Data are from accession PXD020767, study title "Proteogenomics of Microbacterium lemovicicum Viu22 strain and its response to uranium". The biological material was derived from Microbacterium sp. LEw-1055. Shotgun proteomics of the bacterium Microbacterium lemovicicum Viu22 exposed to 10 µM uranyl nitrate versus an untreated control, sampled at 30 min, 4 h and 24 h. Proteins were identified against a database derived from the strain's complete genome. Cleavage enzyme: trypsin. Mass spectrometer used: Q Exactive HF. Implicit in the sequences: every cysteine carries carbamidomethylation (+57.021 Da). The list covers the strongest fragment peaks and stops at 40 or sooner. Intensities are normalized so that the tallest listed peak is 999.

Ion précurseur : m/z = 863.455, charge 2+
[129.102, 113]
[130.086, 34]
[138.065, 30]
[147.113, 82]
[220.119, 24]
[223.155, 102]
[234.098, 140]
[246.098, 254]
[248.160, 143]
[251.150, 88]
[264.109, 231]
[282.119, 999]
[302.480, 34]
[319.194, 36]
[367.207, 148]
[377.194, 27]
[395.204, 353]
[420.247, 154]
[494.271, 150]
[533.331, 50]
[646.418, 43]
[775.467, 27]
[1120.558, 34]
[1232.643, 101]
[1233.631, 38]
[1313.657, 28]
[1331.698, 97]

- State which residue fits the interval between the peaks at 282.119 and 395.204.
  Spacing 113.085 -> leucine or isoleucine (L/I), residue mass 113.084.

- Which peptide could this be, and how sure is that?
  - GSHIVLDNDELLTATK (99%)

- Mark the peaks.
  129.102 is y1-18; 130.086 is y1-17; 147.113 is y1; 223.155 is int. HI-28; 248.160 is y2; 251.150 is int. HI; 264.109 is b3-18; 282.119 is b3; 319.194 is y3; 367.207 is a4; 377.194 is b4-18; 395.204 is b4; 420.247 is y4; 494.271 is b5; 533.331 is y5; 646.418 is y6; 775.467 is y7; 1232.643 is y11; 1331.698 is y12

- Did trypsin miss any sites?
  None.

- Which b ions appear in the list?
  b3, b4 and b5.

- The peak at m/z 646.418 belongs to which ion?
  At m/z 646.418: y6, corresponding to the last 6 residues (LLTATK), charge 1+.

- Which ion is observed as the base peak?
  m/z 282.119 is labelled b3, which refers to the first 3 residues (GSH), charge 1+.